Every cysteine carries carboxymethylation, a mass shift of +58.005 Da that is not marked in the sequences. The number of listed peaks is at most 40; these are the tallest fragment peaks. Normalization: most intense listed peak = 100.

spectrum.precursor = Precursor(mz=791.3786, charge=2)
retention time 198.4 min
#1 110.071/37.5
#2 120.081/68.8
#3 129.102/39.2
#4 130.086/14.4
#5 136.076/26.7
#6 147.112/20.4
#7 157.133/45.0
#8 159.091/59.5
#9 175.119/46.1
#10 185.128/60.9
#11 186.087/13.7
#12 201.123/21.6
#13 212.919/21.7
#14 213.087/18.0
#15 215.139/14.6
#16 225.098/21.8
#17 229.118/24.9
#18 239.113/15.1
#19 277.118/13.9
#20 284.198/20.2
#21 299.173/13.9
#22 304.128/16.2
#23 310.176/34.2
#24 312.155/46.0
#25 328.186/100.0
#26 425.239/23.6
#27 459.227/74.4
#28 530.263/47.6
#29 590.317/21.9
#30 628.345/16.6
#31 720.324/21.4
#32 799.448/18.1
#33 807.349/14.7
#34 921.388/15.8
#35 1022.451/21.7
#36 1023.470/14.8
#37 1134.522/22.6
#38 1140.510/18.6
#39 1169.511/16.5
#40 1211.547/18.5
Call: ALVEFTNSPDCLSK (confidence 0.99)
Modified residues: only the fixed ones
Chemical formula: C68H108N16O25S
Calculated mass: 1580.7392 Da
Precursor mass error: +2.2 ppm
Share of listed intensity explained: 30%
Bonds covered: 8 of 13
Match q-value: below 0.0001
Measured neutral mass: 1580.743 Da
Peaks accounted for:
120.081 imm. F
129.102 y1-H2O
130.086 y1-NH3
147.112 y1
157.133 a2
185.128 b2
284.198 b3
720.324 y6
807.349 y7
921.388 y8
1022.451 y9
1169.511 y10

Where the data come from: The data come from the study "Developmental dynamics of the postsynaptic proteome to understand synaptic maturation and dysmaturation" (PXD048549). The study's record names Callithrix jacchus and Mus musculus. Postsynaptic density purified by differential and sucrose gradient centrifugation; reduction, carboxymethylation, desalting, trypsin digestion; nano-LC C18 250 min gradient on Q Exactive HF-X, positive mode, top-10 data-dependent acquisition, label-free quantification. Protein digestion was performed with trypsin. The spectra come from Q Exactive HF-X, and fragmentation was by HCD.